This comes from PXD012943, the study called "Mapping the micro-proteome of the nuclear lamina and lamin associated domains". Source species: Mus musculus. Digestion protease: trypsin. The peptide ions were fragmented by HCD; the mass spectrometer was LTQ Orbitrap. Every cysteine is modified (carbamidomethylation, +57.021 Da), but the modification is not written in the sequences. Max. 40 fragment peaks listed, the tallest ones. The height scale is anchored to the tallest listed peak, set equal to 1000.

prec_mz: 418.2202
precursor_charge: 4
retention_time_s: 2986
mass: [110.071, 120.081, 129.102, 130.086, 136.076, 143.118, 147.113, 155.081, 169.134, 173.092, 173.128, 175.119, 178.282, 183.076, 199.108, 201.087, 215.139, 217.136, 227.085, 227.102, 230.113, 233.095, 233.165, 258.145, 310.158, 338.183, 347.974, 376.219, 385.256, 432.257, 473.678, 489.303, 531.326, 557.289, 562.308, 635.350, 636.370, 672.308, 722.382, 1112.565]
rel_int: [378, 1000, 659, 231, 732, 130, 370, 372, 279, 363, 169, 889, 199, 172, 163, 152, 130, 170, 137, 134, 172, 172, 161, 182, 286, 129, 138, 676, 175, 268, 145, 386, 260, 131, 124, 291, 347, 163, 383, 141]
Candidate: IMEAIELHREETAK [about even]
Fragment annotation: 147.113 [y1 +K], 1112.565 [y9], 129.102 [y1-H2O], 130.086 [y1-NH3], 217.136 [a2], 557.289 [p+++], 110.071 [imm H]